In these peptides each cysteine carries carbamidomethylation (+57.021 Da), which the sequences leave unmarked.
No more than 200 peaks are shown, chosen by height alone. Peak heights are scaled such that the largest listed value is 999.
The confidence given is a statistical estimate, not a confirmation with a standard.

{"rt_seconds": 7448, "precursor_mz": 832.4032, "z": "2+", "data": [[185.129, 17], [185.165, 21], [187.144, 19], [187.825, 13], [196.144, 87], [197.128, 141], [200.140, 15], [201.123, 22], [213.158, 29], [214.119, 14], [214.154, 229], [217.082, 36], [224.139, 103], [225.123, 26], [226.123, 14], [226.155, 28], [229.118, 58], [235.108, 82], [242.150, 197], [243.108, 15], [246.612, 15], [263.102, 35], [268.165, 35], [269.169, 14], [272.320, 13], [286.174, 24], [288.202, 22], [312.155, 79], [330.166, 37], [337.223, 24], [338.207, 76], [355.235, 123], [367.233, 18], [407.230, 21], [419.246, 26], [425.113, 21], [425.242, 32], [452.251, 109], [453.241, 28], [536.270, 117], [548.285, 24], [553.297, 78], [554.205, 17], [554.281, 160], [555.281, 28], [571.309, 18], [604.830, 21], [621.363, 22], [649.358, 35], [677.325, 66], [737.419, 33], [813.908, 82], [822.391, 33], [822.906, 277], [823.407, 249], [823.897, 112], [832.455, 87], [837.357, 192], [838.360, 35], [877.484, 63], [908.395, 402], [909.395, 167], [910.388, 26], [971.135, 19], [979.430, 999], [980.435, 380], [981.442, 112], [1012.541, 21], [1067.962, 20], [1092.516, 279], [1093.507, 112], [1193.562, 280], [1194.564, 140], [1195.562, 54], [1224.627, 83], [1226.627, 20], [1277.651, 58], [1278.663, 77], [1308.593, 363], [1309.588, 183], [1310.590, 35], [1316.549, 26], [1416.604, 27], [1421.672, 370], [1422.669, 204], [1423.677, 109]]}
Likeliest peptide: QLLDTIAACEEMLR at M+1 [fairly high, 90%]
Modified residues: only the fixed ones | Monoisotopic mass: 1661.8117 Da | Matched intensity: 79% | Protein match: Uncharacterized protein C1orf122 (C1orf122, Q6ZSJ8) | Position in protein: 53-66 | Residues whose order the peaks leave open: Q1-L2, L13-R14
Fragment ions: 185.129 internal IA; 201.123 internal LD-CO; 214.154 a2; 217.082 internal DT; 224.139 b2-H2O; 225.123 b2-NH3; 229.118 internal LD; 242.150 b2; 268.165 internal TIA-H2O; 269.169 internal TIA-H2O 13C; 286.174 internal TIA; 288.202 y2; 312.155 internal LDT-H2O; 330.166 internal LDT; 337.223 b3-H2O; 338.207 b3-NH3; 355.235 b3; 419.246 y3; 452.251 b4-H2O; 548.285 y4; 553.297 b5-H2O; 554.281 b5-NH3; 555.281 b5-NH3 13C; 571.309 b5; 677.325 y5; 737.419 b7-H2O; 822.906 precursor-H2O^2; 823.407 precursor-H2O^2 13C; 837.357 y6; 838.360 y6 13C; 908.395 y7; 909.395 y7 13C; 979.430 y8; 980.435 y8 13C; 981.442 y8 13C2; 1092.516 y9; 1193.562 y10; 1194.564 y10 13C; 1195.562 y10 13C2; 1308.593 y11; 1309.588 y11 13C; 1310.590 y11 13C2; 1421.672 y12; 1422.669 y12 13C; 1423.677 y12 13C2

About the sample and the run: The sample originates from Homo sapiens. Conditions of this sample: material: cell lysate tryptic digest; method: 1D RP UHPLC-MS/MS, 180 min gradient. Digestion of the proteins employed trypsin. The experiment used HCD for fragmentation.